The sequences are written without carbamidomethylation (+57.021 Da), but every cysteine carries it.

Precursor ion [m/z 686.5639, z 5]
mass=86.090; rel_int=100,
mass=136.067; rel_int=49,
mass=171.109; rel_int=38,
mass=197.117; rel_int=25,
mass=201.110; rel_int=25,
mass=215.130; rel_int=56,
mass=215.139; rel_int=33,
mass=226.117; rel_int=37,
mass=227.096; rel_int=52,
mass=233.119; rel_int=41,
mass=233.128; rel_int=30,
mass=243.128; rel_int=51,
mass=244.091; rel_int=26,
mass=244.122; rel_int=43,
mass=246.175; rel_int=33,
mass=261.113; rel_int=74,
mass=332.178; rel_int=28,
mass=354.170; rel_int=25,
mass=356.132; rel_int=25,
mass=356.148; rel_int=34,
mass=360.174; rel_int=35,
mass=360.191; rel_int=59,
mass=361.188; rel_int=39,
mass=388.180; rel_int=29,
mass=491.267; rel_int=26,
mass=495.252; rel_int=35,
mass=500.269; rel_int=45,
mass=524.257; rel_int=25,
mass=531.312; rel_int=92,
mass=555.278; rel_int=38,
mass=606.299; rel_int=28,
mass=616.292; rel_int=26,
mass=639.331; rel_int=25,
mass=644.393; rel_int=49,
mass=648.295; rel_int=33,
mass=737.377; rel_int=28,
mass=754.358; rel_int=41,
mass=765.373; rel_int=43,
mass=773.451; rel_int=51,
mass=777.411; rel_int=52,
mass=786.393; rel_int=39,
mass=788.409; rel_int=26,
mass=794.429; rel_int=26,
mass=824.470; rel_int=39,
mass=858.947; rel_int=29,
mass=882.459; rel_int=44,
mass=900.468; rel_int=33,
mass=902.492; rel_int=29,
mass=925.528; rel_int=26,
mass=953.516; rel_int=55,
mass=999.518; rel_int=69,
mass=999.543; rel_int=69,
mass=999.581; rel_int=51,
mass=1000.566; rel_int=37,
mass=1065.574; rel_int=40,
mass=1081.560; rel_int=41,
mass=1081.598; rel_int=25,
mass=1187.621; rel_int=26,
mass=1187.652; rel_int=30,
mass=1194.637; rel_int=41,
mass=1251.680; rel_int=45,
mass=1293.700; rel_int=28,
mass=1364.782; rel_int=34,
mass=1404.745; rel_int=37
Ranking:
1. EIYPYVIQELRPTLNELGISTPEELGLDKV [0.90]
PTMs: none | Theoretical neutral mass: 3427.8127 Da | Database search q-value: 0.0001 | Protein match: Cytochrome c oxidase subunit 5A, mitochondrial (COX5A, P20674) | Organism: Homo sapiens | Neutral mass: 3427.783 Da | Order not shown by the fragments: E1-V6, I7-R11, P12-I19, S20-T21, G26-V30
Matched peaks:
mass=86.090; rel_int=100; label=n/a,
mass=136.067; rel_int=49; label=n/a,
mass=171.109; rel_int=38; label=n/a,
mass=197.117; rel_int=25; label=n/a,
mass=201.110; rel_int=25; label=n/a,
mass=215.130; rel_int=56; label=n/a,
mass=215.139; rel_int=33; label=a2,
mass=226.117; rel_int=37; label=n/a,
mass=227.096; rel_int=52; label=n/a,
mass=233.119; rel_int=41; label=n/a,
mass=233.128; rel_int=30; label=n/a,
mass=243.128; rel_int=51; label=n/a,
mass=244.091; rel_int=26; label=n/a,
mass=244.122; rel_int=43; label=n/a,
mass=246.175; rel_int=33; label=n/a,
mass=261.113; rel_int=74; label=n/a,
mass=332.178; rel_int=28; label=n/a,
mass=354.170; rel_int=25; label=n/a,
mass=356.132; rel_int=25; label=n/a,
mass=356.148; rel_int=34; label=n/a,
mass=360.174; rel_int=35; label=n/a,
mass=360.191; rel_int=59; label=int(PYV),
mass=361.188; rel_int=39; label=n/a,
mass=388.180; rel_int=29; label=b3-18,
mass=491.267; rel_int=26; label=y9-18^2+,
mass=495.252; rel_int=35; label=n/a,
mass=500.269; rel_int=45; label=y9^2+,
mass=524.257; rel_int=25; label=n/a,
mass=531.312; rel_int=92; label=y5,
mass=555.278; rel_int=38; label=int(PTLNE),
mass=606.299; rel_int=28; label=n/a,
mass=616.292; rel_int=26; label=n/a,
mass=639.331; rel_int=25; label=int(PEELGL),
mass=644.393; rel_int=49; label=y6,
mass=648.295; rel_int=33; label=b5-18,
mass=737.377; rel_int=28; label=n/a,
mass=754.358; rel_int=41; label=n/a,
mass=765.373; rel_int=43; label=b6,
mass=773.451; rel_int=51; label=y7,
mass=777.411; rel_int=52; label=n/a,
mass=786.393; rel_int=39; label=n/a,
mass=788.409; rel_int=26; label=n/a,
mass=794.429; rel_int=26; label=n/a,
mass=824.470; rel_int=39; label=n/a,
mass=858.947; rel_int=29; label=n/a,
mass=882.459; rel_int=44; label=n/a,
mass=900.468; rel_int=33; label=n/a,
mass=902.492; rel_int=29; label=y8,
mass=925.528; rel_int=26; label=n/a,
mass=953.516; rel_int=55; label=n/a,
mass=999.518; rel_int=69; label=n/a,
mass=999.543; rel_int=69; label=y9,
mass=999.581; rel_int=51; label=n/a,
mass=1000.566; rel_int=37; label=n/a,
mass=1065.574; rel_int=40; label=n/a,
mass=1081.560; rel_int=41; label=n/a,
mass=1081.598; rel_int=25; label=n/a,
mass=1187.621; rel_int=26; label=y11,
mass=1187.652; rel_int=30; label=n/a,
mass=1194.637; rel_int=41; label=n/a,
mass=1251.680; rel_int=45; label=n/a,
mass=1293.700; rel_int=28; label=n/a,
mass=1364.782; rel_int=34; label=n/a,
mass=1404.745; rel_int=37; label=b11

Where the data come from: The sample is from Homo sapiens. Recorded for this sample: strain: induced pluripotent stem cell line 606A1, passage 46; material: cell lysate. Proteolytic enzyme: trypsin. Spectra were acquired on TripleTOF 5600.